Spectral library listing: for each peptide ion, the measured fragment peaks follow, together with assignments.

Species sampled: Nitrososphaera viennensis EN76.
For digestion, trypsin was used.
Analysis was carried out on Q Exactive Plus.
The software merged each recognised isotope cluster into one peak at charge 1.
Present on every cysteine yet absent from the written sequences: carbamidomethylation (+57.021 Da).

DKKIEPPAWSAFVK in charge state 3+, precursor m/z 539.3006
> (116.071 0.08)
> (120.081 0.36) imm F
> (129.103 0.87) y1-H2O
> (130.066 0.06)
> (130.086 0.16) y1-NH3
> (132.081 0.07)
> (136.075 0.12)
> (143.117 0.04)
> (147.113 0.50) y1
> (149.045 0.09)
> (159.092 0.86) imm W
> (177.102 0.15)
> (181.134 0.09)
> (198.125 0.04)
> (209.093 0.08)
> (215.138 0.05)
> (219.112 0.05) int AF
> (222.159 0.05)
> (222.883 0.15)
> (226.118 0.11) b2-H2O
> (244.130 0.12) b2
> (246.181 0.27) y2
> (281.052 0.06)
> (283.051 0.07)
> (299.062 0.25)
> (300.062 0.36)
> (301.058 1.00)
> (306.145 0.15) int SAF
> (362.025 0.05)
> (372.228 0.05) b3
> (393.250 0.25) y3
> (417.033 0.11)
> (418.034 0.35)
> (453.247 0.06) y8 2+
> (464.286 0.09) y4
> (481.568 0.05)
> (501.770 0.07) y9 2+
> (551.320 0.64) y5
> (614.353 0.27) b5
> (637.369 0.05)
> (660.314 0.05) int PAWSAF
> (711.406 0.34) b6
> (737.398 0.83) y6
> (808.434 0.55) y7
> (879.487 0.10) b8
> (905.486 0.76) y8
> (1002.538 0.06) y9
> (1083.242 0.05)
Chance of being right: 99%

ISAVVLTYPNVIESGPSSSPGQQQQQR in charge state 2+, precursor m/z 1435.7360
> (223.031 0.01)
> (223.051 0.01)
> (254.150 0.05) b3-H2O
> (258.107 0.01)
> (258.146 0.02) int SAV
> (272.160 0.06) b3
> (303.177 0.02) y2
> (311.173 0.04) int PNV
> (339.203 0.03)
> (343.235 0.03) a4
> (353.219 0.03) b4-H2O
> (357.212 0.15) int SAVV
> (371.227 0.13) b4
> (425.189 0.01)
> (431.234 0.03) y3
> (442.302 0.01) a5
> (452.285 0.04) b5-H2O
> (454.267 0.03)
> (466.303 0.01)
> (470.297 0.25) b5
> (484.313 0.02)
> (500.252 0.02)
> (518.261 0.03)
> (534.299 0.02)
> (535.323 0.07)
> (553.331 0.13)
> (559.295 0.06) y4
> (565.365 0.02) b6-H2O
> (583.381 0.03) b6
> (588.341 0.02)
> (599.320 0.02)
> (603.311 0.02)
> (617.329 0.14)
> (666.418 0.13) b7-H2O
> (684.424 0.02) b7
> (687.351 0.03) y5
> (688.368 0.02)
> (698.384 0.02)
> (716.400 0.15)
> (730.414 0.04)
> (811.475 0.02)
> (829.481 0.10) b8-H2O
> (969.487 0.41) y8
> (1012.492 0.01) y19 2+
> (1056.516 0.13) y9
> (1143.546 0.05) y10
> (1254.666 0.02)
> (1327.637 0.17) y12
> (1384.652 0.26) y13
> (1471.688 0.16) y14
> (1583.732 0.03)
> (1600.725 0.27) y15
> (1713.813 0.33) y16
> (1926.956 0.03)
> (2006.948 0.09) y19-NH3
> (2023.997 0.93) y19
> (2024.973 1.00)
> (2025.930 0.24)
> (2187.045 0.35) y20
> (2189.022 0.05)
> (2288.079 0.19) y21
> (2288.114 0.12)
> (2401.147 0.15) y22
> (2403.099 0.02)
Chance of being right: 99%